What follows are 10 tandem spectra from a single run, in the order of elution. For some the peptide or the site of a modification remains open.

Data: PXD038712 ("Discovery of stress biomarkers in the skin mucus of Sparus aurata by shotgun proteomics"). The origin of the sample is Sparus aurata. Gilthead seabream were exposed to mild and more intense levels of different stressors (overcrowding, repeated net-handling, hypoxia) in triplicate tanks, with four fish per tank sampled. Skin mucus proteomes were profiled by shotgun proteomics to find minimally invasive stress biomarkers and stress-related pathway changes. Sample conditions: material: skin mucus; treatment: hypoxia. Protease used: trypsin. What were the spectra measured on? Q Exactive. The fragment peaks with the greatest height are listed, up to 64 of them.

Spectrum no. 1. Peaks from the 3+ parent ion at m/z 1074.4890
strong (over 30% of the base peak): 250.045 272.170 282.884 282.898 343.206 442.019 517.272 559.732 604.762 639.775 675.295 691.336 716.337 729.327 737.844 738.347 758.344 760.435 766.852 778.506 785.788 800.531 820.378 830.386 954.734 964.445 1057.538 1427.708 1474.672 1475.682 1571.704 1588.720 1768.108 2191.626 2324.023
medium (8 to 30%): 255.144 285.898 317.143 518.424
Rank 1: ETSSTETSQGQAAAAAAAGGPSGQQR[Deamidated]ESSSSAPR 60%
Matched peaks:
  272.17 y2
  343.21 y3
  517.27 y5
  691.34 y7
  820.38 y8
  1474.67 y14
  737.84 y14++
  1588.72 y16
  830.39 y17++
  255.14 y2-NH3
  729.33 y14-NH3++
  1571.70 y16-NH3
  317.14 internal TSQ
  738.35 y14++ isotope
  1475.68 y14 isotope

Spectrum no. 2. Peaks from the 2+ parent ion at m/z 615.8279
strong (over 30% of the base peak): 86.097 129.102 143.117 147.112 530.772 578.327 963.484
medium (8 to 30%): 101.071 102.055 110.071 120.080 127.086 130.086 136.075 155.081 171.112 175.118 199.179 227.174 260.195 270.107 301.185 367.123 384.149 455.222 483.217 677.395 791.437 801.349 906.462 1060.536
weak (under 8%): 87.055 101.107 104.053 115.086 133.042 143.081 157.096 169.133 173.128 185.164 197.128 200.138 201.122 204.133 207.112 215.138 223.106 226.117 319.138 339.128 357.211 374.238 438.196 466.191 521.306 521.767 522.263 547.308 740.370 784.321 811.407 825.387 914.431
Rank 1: AVPGDNVGFNIK 99%
Mods: none; Calculated mass: 1229.6404 Da; Order not shown by the fragments: A1-V2
Matched peaks:
  147.11 y1
  260.20 y2
  374.24 y3
  521.31 y4
  578.33 y5
  677.40 y6
  791.44 y7
  906.46 y8
  963.48 y9
  1060.54 y10
  530.77 y10++
  171.11 b2
  129.10 y1-H2O
  130.09 y1-NH3
  357.21 y3-NH3
  521.77 y10-H2O++
  522.26 y10-NH3++
  143.12 a2
  127.09 internal PG-CO
  155.08 internal PG
  157.10 internal VG
  169.13 internal VP-CO
  197.13 internal VP
  270.11 internal PGD
  319.14 internal GFN
  384.15 internal PGDN
  483.22 internal PGDNV
  86.10 immonium L/I
  87.06 immonium N
  101.11 immonium K
  120.08 immonium F

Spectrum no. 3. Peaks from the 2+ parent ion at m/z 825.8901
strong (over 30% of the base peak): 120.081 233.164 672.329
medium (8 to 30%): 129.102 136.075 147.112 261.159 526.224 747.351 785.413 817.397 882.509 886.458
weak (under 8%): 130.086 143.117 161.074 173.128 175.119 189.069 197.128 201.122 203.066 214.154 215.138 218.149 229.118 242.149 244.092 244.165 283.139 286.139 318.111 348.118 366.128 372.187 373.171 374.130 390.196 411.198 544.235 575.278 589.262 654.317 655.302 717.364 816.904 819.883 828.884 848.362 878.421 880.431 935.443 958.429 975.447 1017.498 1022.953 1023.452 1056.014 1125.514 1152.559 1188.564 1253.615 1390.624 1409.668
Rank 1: FLSN[Deamidated]GNMTIPGQQDK 95%
Mods: deamidation on N4; Calculated mass: 1649.7719 Da; Order not shown by the fragments: F1-L2, S3-N4, G5-N6, G11-Q12, Q13-D14
Matched peaks:
  147.11 y1
  390.20 y3
  575.28 y5
  672.33 y6
  785.41 y7
  886.46 y8
  1017.50 y9
  1188.56 y11
  1390.62 y13
  261.16 b2
  129.10 y1-H2O
  130.09 y1-NH3
  372.19 y3-H2O
  373.17 y3-NH3
  654.32 y6-H2O
  655.30 y6-NH3
  848.36 b8-H2O
  233.16 a2
  173.13 internal LS-CO
  197.13 internal TI-H2O
  201.12 internal LS
  203.07 internal SN[Deamidated]
  215.14 internal TI
  244.09 internal QD
  283.14 internal PGQ
  374.13 internal SN[Deamidated]GN
  411.20 internal PGQQ
  526.22 internal PGQQD
  120.08 immonium F

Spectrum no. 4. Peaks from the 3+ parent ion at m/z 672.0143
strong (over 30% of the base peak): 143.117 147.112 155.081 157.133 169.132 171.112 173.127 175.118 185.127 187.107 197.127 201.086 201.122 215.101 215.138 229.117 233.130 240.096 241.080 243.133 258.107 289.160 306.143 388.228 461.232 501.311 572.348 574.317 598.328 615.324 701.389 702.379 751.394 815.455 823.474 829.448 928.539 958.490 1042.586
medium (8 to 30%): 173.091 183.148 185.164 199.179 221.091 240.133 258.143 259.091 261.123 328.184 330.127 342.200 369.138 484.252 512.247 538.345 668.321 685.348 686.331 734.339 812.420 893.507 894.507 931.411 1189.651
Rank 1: IDLENTLEQEQEALVNR 90%
Mods: none; Calculated mass: 2013.0015 Da; Order not shown by the fragments: I1-D2, E4-T6, L7-Q9
Matched peaks:
  175.12 y1
  289.16 y2
  388.23 y3
  501.31 y4
  572.35 y5
  701.39 y6
  829.45 y7
  958.49 y8
  229.12 b2
  342.20 b3
  686.33 b6
  812.42 y7-NH3
  668.32 b6-H2O
  201.12 a2

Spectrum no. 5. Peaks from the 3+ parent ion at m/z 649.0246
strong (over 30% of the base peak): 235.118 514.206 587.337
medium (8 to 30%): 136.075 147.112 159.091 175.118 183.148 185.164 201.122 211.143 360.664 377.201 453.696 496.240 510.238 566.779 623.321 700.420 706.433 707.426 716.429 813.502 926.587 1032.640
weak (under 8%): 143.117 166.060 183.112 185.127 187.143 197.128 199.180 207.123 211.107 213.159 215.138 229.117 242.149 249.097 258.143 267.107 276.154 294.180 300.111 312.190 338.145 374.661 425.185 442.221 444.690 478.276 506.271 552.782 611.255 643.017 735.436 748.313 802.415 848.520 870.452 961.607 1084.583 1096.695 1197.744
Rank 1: C[Pyro-carbamidomethyl]RVDPHTGLLLLPITEK 75%
Matched peaks:
  147.11 y1
  276.15 y2
  377.20 y3
  587.34 y5
  700.42 y6
  813.50 y7
  926.59 y8
  1096.70 y10
  1197.74 y11
  716.43 y13++
  300.11 b2
  514.21 b4
  611.26 b5
  748.31 b6
  374.66 b6++
  425.19 b7++
  453.70 b8++
  510.24 b9++
  566.78 b10++
  623.32 b11++
  258.14 y2-H2O
  707.43 y13-H2O++
  444.69 b8-H2O++
  643.02 precursor-H2O+++
  183.15 internal LP-CO
  187.14 internal IT-CO
  197.13 internal IT-H2O
  207.12 internal PH-CO
  211.14 internal LP
  215.14 internal IT
  235.12 internal PH
  294.18 internal PIT-H2O
  312.19 internal PIT
  506.27 internal PHTGL

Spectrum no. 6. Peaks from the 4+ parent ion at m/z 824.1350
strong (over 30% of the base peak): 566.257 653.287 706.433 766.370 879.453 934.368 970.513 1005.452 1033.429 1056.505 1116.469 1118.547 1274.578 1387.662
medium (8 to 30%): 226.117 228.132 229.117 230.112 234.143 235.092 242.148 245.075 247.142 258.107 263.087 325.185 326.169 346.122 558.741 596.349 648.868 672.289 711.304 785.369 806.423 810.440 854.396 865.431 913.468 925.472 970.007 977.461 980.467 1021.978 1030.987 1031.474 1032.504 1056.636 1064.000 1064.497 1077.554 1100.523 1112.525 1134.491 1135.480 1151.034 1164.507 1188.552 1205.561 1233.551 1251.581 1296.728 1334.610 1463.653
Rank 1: MMVDRDGEVTVTN[Deamidated]DGATILSMMDVDHQIAK 80%; alternatively MMVDRDGEVTVTNDGATILSMMDVDHQIAK at M+1 5%
Either deamidation, or the instrument picked a heavier isotope.
Matched peaks for the first candidate:
  596.35 y5
  810.44 y7
  925.47 y8
  1056.51 y9
  1274.58 y11
  1387.66 y12
  865.43 y16++
  980.47 y18++
  1030.99 y19++
  263.09 b2
  934.37 b8
  1033.43 b9
  1134.49 b10
  1233.55 b11
  1334.61 b12
  1021.98 y19-H2O++
  245.08 b2-H2O
  1116.47 b10-H2O
  558.74 b10-H2O++
  235.09 a2
  1205.56 a11
  230.11 internal GAT

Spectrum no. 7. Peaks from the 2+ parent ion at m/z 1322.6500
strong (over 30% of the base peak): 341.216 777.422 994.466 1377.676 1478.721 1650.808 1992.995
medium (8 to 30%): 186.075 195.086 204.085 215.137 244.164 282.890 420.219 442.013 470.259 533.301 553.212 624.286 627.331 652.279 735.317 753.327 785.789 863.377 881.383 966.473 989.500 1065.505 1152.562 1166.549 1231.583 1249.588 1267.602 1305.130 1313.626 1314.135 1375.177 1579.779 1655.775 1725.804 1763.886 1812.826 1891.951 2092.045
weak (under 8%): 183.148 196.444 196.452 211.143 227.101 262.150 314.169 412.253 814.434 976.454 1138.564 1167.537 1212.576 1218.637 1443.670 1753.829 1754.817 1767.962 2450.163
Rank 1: GHN[Deamidated]GWVTQIATTPQYPDMILSASR 95%
Mods: deamidation on N3; Calculated mass: 2643.2751 Da; Order not shown by the fragments: G1-H2, N3-W5, P13-Q14, P16-D17, M18-I19, S21-A22, S23-R24
Matched peaks:
  262.15 y2
  420.22 y4
  533.30 y5
  777.42 y7
  989.50 y9
  1152.56 y10
  1377.68 y12
  1478.72 y13
  1579.78 y14
  1650.81 y15
  1763.89 y16
  1891.95 y17
  1993.00 y18
  2092.05 y19
  2450.16 y22
  195.09 b2
  553.21 b5
  652.28 b6
  753.33 b7
  881.38 b8
  994.47 b9
  1065.51 b10
  1166.55 b11
  1267.60 b12
  1655.78 b15
  735.32 b7-H2O
  863.38 b8-H2O
  976.45 b9-H2O
  1249.59 b12-H2O
  624.29 a6
  966.47 a9
  1138.56 a11
  1313.63 precursor-H2O++
  1314.14 precursor-NH3++

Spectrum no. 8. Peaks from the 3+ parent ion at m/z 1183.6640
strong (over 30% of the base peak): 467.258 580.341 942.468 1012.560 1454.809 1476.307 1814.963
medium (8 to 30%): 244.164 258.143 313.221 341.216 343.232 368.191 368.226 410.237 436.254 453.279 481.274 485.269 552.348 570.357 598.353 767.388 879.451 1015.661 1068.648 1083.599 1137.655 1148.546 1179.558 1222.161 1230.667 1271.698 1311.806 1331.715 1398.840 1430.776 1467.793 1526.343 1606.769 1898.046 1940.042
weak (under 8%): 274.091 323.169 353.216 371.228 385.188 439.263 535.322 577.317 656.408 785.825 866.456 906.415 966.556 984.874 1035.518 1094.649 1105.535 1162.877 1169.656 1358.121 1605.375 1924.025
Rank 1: IGGIGTVPVGRVETGVLKPGMVVTFAPPQLTTEVK at M+1 90%
Mods: none; Calculated mass: 3546.9848 Da; Order not shown by the fragments: I1-I4, G5-V7, P8-K18, P19-V22, P27-L30, T31-K35
Matched peaks:
  577.32 y5
  1012.56 y9
  1083.60 y10
  1230.67 y11
  1331.72 y12
  1430.78 y13
  1814.96 y17
  341.22 b4
  598.35 b7
  481.27 b6-H2O
  580.34 b7-H2O
  313.22 a4
  570.36 a7
  258.14 internal GTV
  323.17 internal PPQ
  353.22 internal VPVG
  371.23 internal IGTV
  385.19 internal PGMV
  436.25 internal PPQL

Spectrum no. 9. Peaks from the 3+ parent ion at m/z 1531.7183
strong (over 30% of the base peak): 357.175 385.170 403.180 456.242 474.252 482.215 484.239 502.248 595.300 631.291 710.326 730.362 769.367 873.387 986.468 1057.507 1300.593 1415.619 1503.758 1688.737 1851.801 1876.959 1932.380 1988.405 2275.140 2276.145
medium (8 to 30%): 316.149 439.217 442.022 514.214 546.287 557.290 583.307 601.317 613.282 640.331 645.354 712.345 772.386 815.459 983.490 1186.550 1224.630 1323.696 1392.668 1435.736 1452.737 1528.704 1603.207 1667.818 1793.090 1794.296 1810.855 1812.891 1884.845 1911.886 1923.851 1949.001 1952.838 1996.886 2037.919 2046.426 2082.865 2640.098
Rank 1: VSDTVVEPYNATLSVHQLLENTDETFC[Carbamidomethyl]IDNEALYDIC[Carbamidomethyl]FR at M+2 75%; alternatively VSDTVVEPYNATLSVHQLLEN[Deamidated]TDETFC[Carbamidomethyl]IDNEALYDIC[Carbamidomethyl]FR at M+1 5%
Either deamidation, or the instrument picked a heavier isotope.
Matched peaks for the first candidate:
  482.22 y3
  595.30 y4
  710.33 y5
  873.39 y6
  986.47 y7
  1057.51 y8
  1186.55 y9
  1300.59 y10
  1415.62 y11
  1528.70 y12
  1688.74 y13
  403.18 b4
  502.25 b5
  601.32 b6
  730.36 b7
  385.17 b4-H2O
  484.24 b5-H2O
  583.31 b6-H2O
  712.35 b7-H2O
  1932.38 b34-H2O++
  474.25 a5
  316.15 internal DTV
  357.18 internal LEN

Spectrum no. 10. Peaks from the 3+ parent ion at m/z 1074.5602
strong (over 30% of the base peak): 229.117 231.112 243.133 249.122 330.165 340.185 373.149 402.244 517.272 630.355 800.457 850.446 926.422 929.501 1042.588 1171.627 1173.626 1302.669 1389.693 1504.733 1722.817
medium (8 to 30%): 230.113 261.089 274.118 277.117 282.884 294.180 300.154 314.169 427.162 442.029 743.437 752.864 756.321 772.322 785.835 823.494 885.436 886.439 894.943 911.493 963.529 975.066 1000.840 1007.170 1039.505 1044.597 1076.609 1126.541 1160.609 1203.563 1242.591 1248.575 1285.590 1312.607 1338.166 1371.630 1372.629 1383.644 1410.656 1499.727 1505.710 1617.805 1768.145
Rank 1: SLELAINRFESEDLTSIMELEGLLDINR at M+1 99%
Mods: none; Calculated mass: 3219.6333 Da; Order not shown by the fragments: S1-E3, L4-E10, S11-E12, T15-I17, I26-R28
Matched peaks:
  402.24 y3
  517.27 y4
  630.36 y5
  743.44 y6
  800.46 y7
  929.50 y8
  1042.59 y9
  1171.63 y10
  1302.67 y11
  330.17 b3
  1173.63 b10
  1389.69 b12
  1504.73 b13
  752.86 b13++
  1617.81 b14
  911.49 y8-H2O
  850.45 y15-NH3++
  229.12 internal DL
  243.13 internal LE
  249.12 internal FE-CO
  261.09 internal ME
  277.12 internal FE
  300.15 internal LEG
  314.17 internal ELA